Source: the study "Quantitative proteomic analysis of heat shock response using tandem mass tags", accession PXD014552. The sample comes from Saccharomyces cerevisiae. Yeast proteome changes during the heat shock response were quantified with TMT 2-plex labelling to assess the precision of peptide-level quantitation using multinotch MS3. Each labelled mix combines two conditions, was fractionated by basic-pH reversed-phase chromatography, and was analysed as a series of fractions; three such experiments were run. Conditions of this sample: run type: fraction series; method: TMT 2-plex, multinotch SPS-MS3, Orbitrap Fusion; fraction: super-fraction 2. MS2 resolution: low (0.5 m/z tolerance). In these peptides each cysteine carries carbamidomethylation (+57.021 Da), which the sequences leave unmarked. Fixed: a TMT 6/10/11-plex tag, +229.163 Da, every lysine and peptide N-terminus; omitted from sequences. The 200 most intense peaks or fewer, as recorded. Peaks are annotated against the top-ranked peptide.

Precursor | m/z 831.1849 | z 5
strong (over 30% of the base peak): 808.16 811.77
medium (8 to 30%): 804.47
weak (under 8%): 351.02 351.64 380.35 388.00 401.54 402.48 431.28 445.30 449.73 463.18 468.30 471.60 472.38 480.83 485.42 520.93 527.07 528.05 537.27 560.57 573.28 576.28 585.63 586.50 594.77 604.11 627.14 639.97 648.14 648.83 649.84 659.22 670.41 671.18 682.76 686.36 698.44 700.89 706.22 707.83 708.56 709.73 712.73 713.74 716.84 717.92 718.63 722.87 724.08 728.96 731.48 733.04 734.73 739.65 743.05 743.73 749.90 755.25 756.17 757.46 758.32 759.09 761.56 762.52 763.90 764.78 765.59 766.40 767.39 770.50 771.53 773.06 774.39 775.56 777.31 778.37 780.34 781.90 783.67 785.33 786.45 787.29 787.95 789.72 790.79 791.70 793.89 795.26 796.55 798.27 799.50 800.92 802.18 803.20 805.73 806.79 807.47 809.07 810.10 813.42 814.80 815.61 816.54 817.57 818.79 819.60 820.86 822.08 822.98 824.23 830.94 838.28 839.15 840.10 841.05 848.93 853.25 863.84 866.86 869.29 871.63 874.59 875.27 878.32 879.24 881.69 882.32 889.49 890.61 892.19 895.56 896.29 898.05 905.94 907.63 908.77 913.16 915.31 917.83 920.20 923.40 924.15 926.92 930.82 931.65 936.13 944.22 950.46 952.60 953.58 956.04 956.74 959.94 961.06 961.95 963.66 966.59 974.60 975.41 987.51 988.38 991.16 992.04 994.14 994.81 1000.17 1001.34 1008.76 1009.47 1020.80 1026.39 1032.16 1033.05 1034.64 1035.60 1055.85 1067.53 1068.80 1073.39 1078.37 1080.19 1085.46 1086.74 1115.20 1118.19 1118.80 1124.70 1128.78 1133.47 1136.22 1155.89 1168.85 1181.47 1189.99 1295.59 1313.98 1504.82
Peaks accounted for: 820.86 [y11++] | 936.13 [y13++] | 1118.80 [y26+++] | 799.50 [b4] | 594.77 [b9-H3PO4++] | 716.84 [b11-H3PO4++] | 959.94 [b15-H3PO4++] | 811.77 [p-H3PO4^5]
Candidates, best first: {"RVFS(ph)TSAIDEDNENEHQDDTEDQIHKEQQR": "60%", "RVFST(ph)SAIDEDNENEHQDDTEDQIHKEQQR": "30%", "RVFSTS(ph)AIDEDNENEHQDDTEDQIHKEQQR": "5%"}
The peaks do not settle the modification site.
Protein: Sterol esterase TGL1 (TGL1, P34163)
Residues: 489-518